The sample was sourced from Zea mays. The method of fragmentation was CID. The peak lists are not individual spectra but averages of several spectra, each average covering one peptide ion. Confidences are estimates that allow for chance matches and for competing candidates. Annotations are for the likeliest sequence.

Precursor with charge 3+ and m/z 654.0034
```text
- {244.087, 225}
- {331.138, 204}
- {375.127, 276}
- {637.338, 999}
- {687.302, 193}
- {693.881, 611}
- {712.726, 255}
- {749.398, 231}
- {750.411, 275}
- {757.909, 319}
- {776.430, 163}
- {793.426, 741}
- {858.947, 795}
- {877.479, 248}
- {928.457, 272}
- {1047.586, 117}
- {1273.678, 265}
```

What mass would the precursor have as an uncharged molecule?
Take the m/z, subtract 1.00728, multiply what remains by 3, and you get 1958.988 Da.

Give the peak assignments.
{"776.430": "y6", "877.479": "y7", "1047.586": "y9", "1273.678": "y11", "637.338": "y11^2", "693.881": "y12^2", "757.909": "y13^2", "793.426": "y14^2", "858.947": "y15^2", "244.087": "b2", "375.127": "b3", "687.302": "b6", "749.398": "y13-NH3^2", "331.138": "int(MAQ)"}

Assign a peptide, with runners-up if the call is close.
NEMAQLPEGITELLHHK
Confidence in the match: confident, 99%

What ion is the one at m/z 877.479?
Peak m/z 877.479 -> y7: the last 7 residues (TELLHHK), charge 1+.

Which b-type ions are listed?
b2, b3 and b6.

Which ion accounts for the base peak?
That peak, m/z 637.338, is y11^2: the last 11 residues (PEGITELLHHK), charge 2+.

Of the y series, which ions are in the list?
y6, y7, y9, y11, y12, y13, y14 and y15.